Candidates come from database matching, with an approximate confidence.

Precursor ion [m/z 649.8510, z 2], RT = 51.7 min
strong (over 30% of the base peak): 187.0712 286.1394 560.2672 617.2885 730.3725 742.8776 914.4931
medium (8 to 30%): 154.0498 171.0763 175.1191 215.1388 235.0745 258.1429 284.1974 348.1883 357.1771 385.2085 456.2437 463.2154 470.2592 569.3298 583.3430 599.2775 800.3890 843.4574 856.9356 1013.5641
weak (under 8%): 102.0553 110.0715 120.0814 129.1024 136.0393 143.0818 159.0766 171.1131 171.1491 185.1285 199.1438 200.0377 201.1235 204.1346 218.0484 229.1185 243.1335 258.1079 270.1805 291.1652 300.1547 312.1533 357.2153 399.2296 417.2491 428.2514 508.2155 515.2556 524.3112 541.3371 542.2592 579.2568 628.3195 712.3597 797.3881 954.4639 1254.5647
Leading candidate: GEVVALLGPN(+0.98)GSGK (99%)
PTMs: deamidation on N10
Precursor error: -0.3 ppm
Taxon: Paracoccus denitrificans
Observed mass: 1297.687 Da
Assignments: 102.0553 = imm E, 129.1024 = y1-18, 159.0766 = a2, 171.1131 = VA internal, 171.1491 = VV-28 internal, 185.1285 = AL internal, 187.0712 = b2, 199.1438 = VV internal, 201.1235 = EV-28 internal, 204.1346 = y2, 229.1185 = EV internal, 258.1429 = a3, 270.1805 = VVA internal, 284.1974 = VAL internal, 286.1394 = b3, 291.1652 = y3, 348.1883 = y4, 357.1771 = y8-17^2, 357.2153 = a4, 385.2085 = b4, 428.2514 = a5, 456.2437 = b5, 463.2154 = y5, 541.3371 = a6, 542.2592 = y6-18, 560.2672 = y6, 569.3298 = b6, 599.2775 = y7-18, 617.2885 = y7, 712.3597 = y8-18, 730.3725 = y8, 843.4574 = y9, 914.4931 = y10, 1013.5641 = y11

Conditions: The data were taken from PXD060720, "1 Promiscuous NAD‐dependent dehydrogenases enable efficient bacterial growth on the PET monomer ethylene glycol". The sample was obtained from Paracoccus denitrificans SD1. Conditions of this sample: material: cells. Proteins were proteolysed with trypsin. These are HCD spectra acquired on Orbitrap Exploris 480.